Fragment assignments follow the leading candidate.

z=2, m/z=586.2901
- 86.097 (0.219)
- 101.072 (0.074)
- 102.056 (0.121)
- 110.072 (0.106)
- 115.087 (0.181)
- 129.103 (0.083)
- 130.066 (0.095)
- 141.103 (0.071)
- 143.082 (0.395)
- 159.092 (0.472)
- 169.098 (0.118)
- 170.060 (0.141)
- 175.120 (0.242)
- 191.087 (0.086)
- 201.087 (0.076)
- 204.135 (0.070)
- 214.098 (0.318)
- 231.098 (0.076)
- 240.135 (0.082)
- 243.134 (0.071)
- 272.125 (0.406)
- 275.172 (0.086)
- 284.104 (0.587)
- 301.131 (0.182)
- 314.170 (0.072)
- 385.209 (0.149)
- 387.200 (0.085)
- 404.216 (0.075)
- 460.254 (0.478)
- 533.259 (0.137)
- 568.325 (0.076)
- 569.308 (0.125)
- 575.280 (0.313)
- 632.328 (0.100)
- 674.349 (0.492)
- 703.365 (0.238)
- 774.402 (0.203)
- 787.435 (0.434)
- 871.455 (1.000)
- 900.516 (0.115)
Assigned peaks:
  871.455 y(9)
  284.104 b(2)-NH3
  159.092 imm(W)
  703.365 y(7)
  774.402 y(8)
  301.131 b(2)
  533.259 y(5)
  102.056 imm(E)
  632.328 y(6)
  275.172 y(3)
  129.103 y(1)-H2O
  240.135 PAA internal
  404.216 y(4)
  204.135 y(2)
Best match: WNPAAVEEAGK, firm, 99%
Calculated monoisotopic mass: 1170.5669 Da | Error: -1.1 ppm | Explained intensity: 41% | Stretches of unproven order: W1-N2, G10-K11

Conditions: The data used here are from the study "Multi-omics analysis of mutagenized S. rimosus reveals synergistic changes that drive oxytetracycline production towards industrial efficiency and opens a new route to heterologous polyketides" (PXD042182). organism=Streptomyces rimosus subsp. rimosus. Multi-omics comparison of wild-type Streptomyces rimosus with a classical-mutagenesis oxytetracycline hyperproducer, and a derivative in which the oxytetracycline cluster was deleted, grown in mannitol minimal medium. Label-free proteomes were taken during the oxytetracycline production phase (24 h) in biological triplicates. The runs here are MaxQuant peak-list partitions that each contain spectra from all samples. Sample conditions: material: cells. The protease here was trypsin. Which instrument? Q Exactive HF. Charge deconvolution was applied to those fragments whose charge was readable.